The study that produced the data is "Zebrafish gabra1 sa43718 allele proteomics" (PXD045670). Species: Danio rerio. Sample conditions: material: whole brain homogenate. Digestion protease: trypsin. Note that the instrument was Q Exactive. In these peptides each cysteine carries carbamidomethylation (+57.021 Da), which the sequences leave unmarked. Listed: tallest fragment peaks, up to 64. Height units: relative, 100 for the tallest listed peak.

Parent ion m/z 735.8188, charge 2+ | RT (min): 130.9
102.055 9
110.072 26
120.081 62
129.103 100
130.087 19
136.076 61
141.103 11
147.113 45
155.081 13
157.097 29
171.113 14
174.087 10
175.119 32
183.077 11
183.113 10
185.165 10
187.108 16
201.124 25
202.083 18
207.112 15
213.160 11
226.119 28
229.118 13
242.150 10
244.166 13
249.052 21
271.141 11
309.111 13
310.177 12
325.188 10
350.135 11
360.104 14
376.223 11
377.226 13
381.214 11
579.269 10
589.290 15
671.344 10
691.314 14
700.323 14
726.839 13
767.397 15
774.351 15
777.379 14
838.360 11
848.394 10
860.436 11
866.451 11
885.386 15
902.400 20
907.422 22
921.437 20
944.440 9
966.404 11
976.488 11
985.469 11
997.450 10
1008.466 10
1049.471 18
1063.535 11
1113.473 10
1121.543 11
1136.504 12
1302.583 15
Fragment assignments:
147.113  y1 +K
310.177  y2 +Y
381.214  y3 +A
691.314  y5 +YM(ox)
966.404  y7 +QM(ox)
1113.473  y8 +F
157.097  b2 +GV
271.141  b3 +N
130.087  y1-NH3
774.351  y6-CH4SO
1049.471  y8-CH4SO
1136.504  y9-CH4SO
129.103  a2
120.081  imm. F
136.076  imm. Y
Best match: GVNSFQM(ox)YM(ox)AYK, 0.90
Theoretical neutral mass: 1469.6319 Da; Mass error: -6.0 ppm; Measured neutral mass: 1469.623 Da